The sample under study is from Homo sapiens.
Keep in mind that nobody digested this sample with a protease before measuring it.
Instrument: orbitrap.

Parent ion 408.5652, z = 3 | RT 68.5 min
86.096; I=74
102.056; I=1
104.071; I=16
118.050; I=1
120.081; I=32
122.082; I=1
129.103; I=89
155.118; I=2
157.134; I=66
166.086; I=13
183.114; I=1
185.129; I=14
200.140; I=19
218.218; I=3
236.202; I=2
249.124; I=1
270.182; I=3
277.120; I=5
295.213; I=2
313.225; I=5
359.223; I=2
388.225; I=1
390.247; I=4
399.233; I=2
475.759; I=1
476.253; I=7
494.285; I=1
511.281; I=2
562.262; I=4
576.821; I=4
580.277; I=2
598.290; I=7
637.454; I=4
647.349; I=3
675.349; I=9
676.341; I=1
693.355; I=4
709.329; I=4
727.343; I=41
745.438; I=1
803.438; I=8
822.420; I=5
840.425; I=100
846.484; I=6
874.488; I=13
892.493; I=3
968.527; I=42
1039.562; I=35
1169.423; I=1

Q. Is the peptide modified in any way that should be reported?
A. No, none.

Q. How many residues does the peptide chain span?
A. It contains 10 residues.

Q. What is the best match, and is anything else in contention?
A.
* ALAKIERFEF (99%)

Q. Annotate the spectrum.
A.
86.096 → imm. L/I
102.056 → imm. E
120.081 → imm. F
157.134 → a2+
166.086 → y1+
185.129 → b2+
200.140 → AK internal
277.120 → y2-H2O+
313.225 → LAK internal
399.233 → IER internal
475.759 → y7-H2O++
476.253 → y7-NH3++
511.281 → y8-H2O++
562.262 → ERFE internal
576.821 → y9++
709.329 → y5-H2O+
727.343 → y5+
822.420 → y6-H2O+
840.425 → y6+
968.527 → y7+
1039.562 → y8+